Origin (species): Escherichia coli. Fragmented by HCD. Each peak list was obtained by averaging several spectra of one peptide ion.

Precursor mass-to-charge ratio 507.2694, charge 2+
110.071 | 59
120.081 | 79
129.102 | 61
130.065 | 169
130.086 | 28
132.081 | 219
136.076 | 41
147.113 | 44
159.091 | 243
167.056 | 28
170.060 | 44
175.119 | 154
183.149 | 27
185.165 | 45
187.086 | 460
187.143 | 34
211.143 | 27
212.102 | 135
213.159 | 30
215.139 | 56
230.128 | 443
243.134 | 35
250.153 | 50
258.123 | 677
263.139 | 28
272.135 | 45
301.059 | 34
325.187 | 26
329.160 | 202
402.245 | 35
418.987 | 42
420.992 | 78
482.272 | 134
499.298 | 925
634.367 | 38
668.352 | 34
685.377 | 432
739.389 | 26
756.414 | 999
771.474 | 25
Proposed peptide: AWAWPLNR
Match probability: 99%
Molecular formula: C49H68N14O10 | Calculated mass: 1012.5243 Da
Ion assignments:
110.071 | 59 <n/a>
120.081 | 79 <n/a>
129.102 | 61 <n/a>
130.065 | 169 <n/a>
130.086 | 28 <n/a>
132.081 | 219 <n/a>
136.076 | 41 <n/a>
147.113 | 44 <n/a>
159.091 | 243 <imm(W)>
167.056 | 28 <n/a>
170.060 | 44 <n/a>
175.119 | 154 <y_1>
183.149 | 27 <int. PL-28>
185.165 | 45 <n/a>
187.086 | 460 <n/a>
187.143 | 34 <n/a>
211.143 | 27 <int. PL>
212.102 | 135 <n/a>
213.159 | 30 <n/a>
215.139 | 56 <n/a>
230.128 | 443 <a_2>
243.134 | 35 <n/a>
250.153 | 50 <y_4^2>
258.123 | 677 <b_2>
263.139 | 28 <n/a>
272.135 | 45 <y_2-17>
301.059 | 34 <n/a>
325.187 | 26 <int. PLN>
329.160 | 202 <b_3>
402.245 | 35 <y_3>
418.987 | 42 <n/a>
420.992 | 78 <n/a>
482.272 | 134 <y_4-17>
499.298 | 925 <y_4>
634.367 | 38 <n/a>
668.352 | 34 <y_5-17>
685.377 | 432 <y_5>
739.389 | 26 <y_6-17>
756.414 | 999 <y_6>
771.474 | 25 <n/a>